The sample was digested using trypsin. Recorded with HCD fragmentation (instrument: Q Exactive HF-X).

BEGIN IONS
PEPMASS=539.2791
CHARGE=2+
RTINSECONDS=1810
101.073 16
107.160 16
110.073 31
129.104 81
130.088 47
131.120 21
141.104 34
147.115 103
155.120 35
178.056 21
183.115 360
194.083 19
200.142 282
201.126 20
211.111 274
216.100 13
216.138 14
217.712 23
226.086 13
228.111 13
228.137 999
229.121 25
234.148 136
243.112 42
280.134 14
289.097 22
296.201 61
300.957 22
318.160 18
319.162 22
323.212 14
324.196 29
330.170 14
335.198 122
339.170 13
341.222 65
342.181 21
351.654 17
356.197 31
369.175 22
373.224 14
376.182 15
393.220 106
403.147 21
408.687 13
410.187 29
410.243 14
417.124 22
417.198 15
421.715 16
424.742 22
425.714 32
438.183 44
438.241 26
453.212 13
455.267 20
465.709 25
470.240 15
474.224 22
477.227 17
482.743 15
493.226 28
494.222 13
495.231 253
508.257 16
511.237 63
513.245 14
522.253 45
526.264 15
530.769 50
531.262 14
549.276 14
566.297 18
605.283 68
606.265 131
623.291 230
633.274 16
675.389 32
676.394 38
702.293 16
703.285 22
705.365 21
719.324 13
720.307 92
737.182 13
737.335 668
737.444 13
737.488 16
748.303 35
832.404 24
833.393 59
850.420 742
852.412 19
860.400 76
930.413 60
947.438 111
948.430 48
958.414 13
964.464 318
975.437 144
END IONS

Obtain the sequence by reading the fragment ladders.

The precursor at m/z 539.2791, charge 2+, has a neutral mass of 1076.544 Da.

y ladder as read from the C-terminus, with water plus a proton (19.018) as the base:
y1 147.115: +128.097 = K
y2 234.148: +87.033 = S
y3 335.198: +101.050 = T
y4 495.231: +160.033 = C(+57.02)
y5 623.291: +128.060 = Q
y6 737.335: +114.044 = N
y7 850.420: +113.085 = L/I
y8 964.464: +114.044 = N
Gap from the last y ion to MH+: 113.09 = L/I

From a start of one proton (1.007), the b ions read from the N-terminal end:
b2 228.137: +227.130 = a gap that fits A + R, or L/I + N, or Q + V (order open)
b3 341.222: +113.085 = L/I
b4 455.267: +114.045 = N

Spectrum assigned to LNLNQC(cam)TSK (calc. 1076.528 Da). Telling L from I takes more than these masses.

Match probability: 0.99
Marked peaks: 228.137 [b2], 850.420 [y7], 737.335 [y6], 964.464 [y8], 200.142 [a2], 211.111 [b2-NH3], 495.231 [y4], 623.291 [y5], 234.148 [y2], 606.265 [y5-NH3], 335.198 [y3], 947.438 [y8-NH3], 147.115 [y1], 720.307 [y6-NH3], 129.104 [y1-H2O], 605.283 [y5-H2O], 341.222 [b3], 833.393 [y7-NH3], 530.769 [parent-NH3++], 130.088 [y1-NH3], 243.112 [int NQ], 425.714 [y7++], 356.197 [int LNQ], 324.196 [b3-NH3], 438.241 [b4-NH3], 832.404 [y7-H2O], 369.175 [y6++], 474.224 [y8-NH3++], 403.147 [int NQC(cam)], 342.181 [int NLN], 455.267 [b4], 566.297 [b5-NH3], 101.073 [imm(Q)], 417.198 [y7-NH3++], 470.240 [int NLNQ], 323.212 [b3-H2O], 216.138 [y2-H2O], 719.324 [y6-H2O]